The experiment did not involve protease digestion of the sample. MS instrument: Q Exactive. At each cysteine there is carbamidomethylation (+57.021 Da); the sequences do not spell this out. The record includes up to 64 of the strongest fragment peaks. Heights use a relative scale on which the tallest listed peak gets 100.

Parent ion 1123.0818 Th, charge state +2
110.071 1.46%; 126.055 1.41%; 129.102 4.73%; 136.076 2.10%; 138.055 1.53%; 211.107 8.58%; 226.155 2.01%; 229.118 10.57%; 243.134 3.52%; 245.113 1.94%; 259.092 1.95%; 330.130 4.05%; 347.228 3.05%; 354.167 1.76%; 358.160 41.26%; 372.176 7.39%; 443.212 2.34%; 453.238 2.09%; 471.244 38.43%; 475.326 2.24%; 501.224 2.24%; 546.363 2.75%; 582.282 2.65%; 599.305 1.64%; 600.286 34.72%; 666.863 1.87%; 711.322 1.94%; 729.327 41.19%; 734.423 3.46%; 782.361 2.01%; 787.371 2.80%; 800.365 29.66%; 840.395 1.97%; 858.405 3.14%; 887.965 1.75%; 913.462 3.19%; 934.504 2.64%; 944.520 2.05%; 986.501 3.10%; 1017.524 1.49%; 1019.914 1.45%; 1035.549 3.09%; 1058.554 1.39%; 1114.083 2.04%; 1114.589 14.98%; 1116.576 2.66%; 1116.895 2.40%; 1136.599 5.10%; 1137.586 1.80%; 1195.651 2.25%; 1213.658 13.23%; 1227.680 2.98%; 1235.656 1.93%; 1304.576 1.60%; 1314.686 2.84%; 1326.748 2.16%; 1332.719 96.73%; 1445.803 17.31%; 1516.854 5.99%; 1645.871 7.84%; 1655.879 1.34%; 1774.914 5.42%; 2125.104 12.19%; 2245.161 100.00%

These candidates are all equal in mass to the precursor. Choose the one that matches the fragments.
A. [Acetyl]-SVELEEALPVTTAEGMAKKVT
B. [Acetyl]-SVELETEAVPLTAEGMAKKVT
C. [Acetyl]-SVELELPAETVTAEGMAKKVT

The answer is [Acetyl]-SVELEEALPVTTAEGMAKKVT, option A.

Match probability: 0.99
Peak identities:
211.107: b2-18
229.118: b2
243.134: EL internal
259.092: EE internal
330.130: EEA internal
347.228: y3
354.167: ELE-18 internal
358.160: b3
372.176: ELE internal
443.212: LEEA internal
453.238: b4-18
471.244: b4
475.326: y4
546.363: y5
582.282: b5-18
599.305: PVTTAE internal
600.286: b5
666.863: y13^2
711.322: b6-18
729.327: b6
734.423: y7
782.361: b7-18
800.365: b7
887.965: y17^2
913.462: b8
934.504: y9
944.520: y18^2
1017.524: y10-18
1035.549: y10
1058.554: y20^2
1114.083: prec-18^2
1136.599: y11
1235.656: y12
1332.719: y13
1445.803: y14
1516.854: y15
1645.871: y16
1774.914: y17
2245.161: prec